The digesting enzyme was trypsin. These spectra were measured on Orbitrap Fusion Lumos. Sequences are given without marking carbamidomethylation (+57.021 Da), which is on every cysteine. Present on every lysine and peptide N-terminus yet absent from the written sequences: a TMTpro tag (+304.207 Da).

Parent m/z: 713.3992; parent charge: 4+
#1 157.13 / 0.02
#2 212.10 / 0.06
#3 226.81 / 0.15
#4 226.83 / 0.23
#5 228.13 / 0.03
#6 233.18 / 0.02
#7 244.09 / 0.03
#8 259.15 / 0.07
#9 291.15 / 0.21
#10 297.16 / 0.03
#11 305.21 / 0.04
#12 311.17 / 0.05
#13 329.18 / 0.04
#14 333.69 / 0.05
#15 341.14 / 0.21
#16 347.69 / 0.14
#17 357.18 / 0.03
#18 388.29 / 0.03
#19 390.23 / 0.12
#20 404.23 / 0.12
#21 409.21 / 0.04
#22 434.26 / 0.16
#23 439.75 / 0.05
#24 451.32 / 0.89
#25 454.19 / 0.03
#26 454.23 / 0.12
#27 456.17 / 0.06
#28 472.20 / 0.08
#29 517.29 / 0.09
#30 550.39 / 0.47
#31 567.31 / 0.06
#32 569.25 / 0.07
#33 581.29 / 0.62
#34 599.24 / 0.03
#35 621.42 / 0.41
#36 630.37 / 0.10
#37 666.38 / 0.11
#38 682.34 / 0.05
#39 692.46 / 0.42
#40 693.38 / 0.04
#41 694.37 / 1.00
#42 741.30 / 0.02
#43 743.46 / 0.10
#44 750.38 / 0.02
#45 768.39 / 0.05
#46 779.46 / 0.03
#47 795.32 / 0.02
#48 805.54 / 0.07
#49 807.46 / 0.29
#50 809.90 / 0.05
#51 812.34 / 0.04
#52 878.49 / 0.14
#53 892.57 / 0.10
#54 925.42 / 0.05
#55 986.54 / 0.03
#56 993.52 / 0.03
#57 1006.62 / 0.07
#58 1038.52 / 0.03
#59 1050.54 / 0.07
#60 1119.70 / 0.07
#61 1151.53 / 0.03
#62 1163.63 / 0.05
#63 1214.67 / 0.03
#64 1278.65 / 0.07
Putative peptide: EM[Oxidation]LIADGIDPNELLNSLAAVK (99%)
Modifications: oxidation on M2
Chemical formula: C113[13C]14H214N26[15N]4O40S
Error: -1.0 ppm
Cleavages seen: 17 of 20
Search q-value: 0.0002
Order taken from the database: P10-L13
Peak identities:
#1 157.13 / 0.02 ?
#2 212.10 / 0.06 internal PN
#3 226.81 / 0.15 ?
#4 226.83 / 0.23 ?
#5 228.13 / 0.03 internal LN
#6 233.18 / 0.02 ?
#7 244.09 / 0.03 internal NE
#8 259.15 / 0.07 ?
#9 291.15 / 0.21 ?
#10 297.16 / 0.03 ?
#11 305.21 / 0.04 cleaved tag
#12 311.17 / 0.05 ?
#13 329.18 / 0.04 ?
#14 333.69 / 0.05 ?
#15 341.14 / 0.21 internal PNE
#16 347.69 / 0.14 ?
#17 357.18 / 0.03 internal NEL
#18 388.29 / 0.03 ?
#19 390.23 / 0.12 ?
#20 404.23 / 0.12 ?
#21 409.21 / 0.04 ?
#22 434.26 / 0.16 b1
#23 439.75 / 0.05 ?
#24 451.32 / 0.89 y1
#25 454.19 / 0.03 ?
#26 454.23 / 0.12 internal PNEL
#27 456.17 / 0.06 internal DPNE
#28 472.20 / 0.08 ?
#29 517.29 / 0.09 b2-CH4SO
#30 550.39 / 0.47 y2
#31 567.31 / 0.06 internal PNELL
#32 569.25 / 0.07 ?
#33 581.29 / 0.62 b2
#34 599.24 / 0.03 ?
#35 621.42 / 0.41 y3
#36 630.37 / 0.10 b3-CH4SO
#37 666.38 / 0.11 a3
#38 682.34 / 0.05 ?
#39 692.46 / 0.42 y4
#40 693.38 / 0.04 ?
#41 694.37 / 1.00 b3
#42 741.30 / 0.02 ?
#43 743.46 / 0.10 b4-CH4SO
#44 750.38 / 0.02 ?
#45 768.39 / 0.05 ?
#46 779.46 / 0.03 a4
#47 795.32 / 0.02 ?
#48 805.54 / 0.07 y5
#49 807.46 / 0.29 b4
#50 809.90 / 0.05 ?
#51 812.34 / 0.04 ?
#52 878.49 / 0.14 b5
#53 892.57 / 0.10 y6
#54 925.42 / 0.05 ?
#55 986.54 / 0.03 b7-CH4SO
#56 993.52 / 0.03 b6
#57 1006.62 / 0.07 y7
#58 1038.52 / 0.03 ?
#59 1050.54 / 0.07 b7
#60 1119.70 / 0.07 y8
#61 1151.53 / 0.03 ?
#62 1163.63 / 0.05 b8
#63 1214.67 / 0.03 ?
#64 1278.65 / 0.07 b9